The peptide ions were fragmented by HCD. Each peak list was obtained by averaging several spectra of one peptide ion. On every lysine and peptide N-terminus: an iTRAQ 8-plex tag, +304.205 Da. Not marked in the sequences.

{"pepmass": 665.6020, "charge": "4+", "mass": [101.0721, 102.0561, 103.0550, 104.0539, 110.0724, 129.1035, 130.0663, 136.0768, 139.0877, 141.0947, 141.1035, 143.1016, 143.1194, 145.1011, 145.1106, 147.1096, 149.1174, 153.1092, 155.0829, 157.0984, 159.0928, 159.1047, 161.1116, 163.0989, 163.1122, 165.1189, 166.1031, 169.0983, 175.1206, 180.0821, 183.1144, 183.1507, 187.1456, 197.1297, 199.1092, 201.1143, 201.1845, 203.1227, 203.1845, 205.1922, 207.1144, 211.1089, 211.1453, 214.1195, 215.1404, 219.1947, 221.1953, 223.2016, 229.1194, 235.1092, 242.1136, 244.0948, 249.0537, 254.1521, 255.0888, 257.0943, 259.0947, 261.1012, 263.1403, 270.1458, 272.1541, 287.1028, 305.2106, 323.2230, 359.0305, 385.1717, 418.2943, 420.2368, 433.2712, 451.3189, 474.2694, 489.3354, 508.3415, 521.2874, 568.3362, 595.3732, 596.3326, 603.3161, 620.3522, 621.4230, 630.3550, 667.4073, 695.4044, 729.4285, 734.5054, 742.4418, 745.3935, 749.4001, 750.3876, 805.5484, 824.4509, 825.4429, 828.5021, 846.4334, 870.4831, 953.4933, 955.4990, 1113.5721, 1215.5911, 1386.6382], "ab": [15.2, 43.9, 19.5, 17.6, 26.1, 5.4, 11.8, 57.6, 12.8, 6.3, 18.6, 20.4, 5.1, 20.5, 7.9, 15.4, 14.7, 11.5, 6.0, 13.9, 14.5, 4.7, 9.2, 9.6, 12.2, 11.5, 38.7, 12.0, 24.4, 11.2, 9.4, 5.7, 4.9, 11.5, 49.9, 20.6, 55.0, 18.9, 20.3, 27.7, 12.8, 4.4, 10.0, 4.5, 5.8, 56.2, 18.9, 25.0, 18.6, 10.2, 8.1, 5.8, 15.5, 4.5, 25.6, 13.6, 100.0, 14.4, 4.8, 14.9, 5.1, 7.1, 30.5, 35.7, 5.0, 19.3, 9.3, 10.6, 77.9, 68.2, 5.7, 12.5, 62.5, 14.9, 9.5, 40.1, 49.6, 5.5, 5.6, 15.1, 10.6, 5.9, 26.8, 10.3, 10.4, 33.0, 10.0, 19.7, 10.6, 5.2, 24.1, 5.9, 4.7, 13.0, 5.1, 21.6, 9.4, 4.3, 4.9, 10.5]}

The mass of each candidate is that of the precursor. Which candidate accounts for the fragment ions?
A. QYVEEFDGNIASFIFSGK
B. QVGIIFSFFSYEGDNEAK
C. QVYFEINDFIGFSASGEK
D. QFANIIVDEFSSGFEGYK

Which one? A, QYVEEFDGNIASFIFSGK.

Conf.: 0.99
Labelled peaks:
ion	m/z
imm Q	101.0721
imm E	102.0561
imm Y	136.0768
DGN internal	287.1028
tag ion	305.2106
b1	433.2712
y1	451.3189
y2	508.3415
a2	568.3362
y3	595.3732
b2	596.3326
a3	667.4073
b3	695.4044
y4	742.4418
b4	824.4509
b4+i	825.4429
b5	953.4933
b7	1215.5911
b9	1386.6382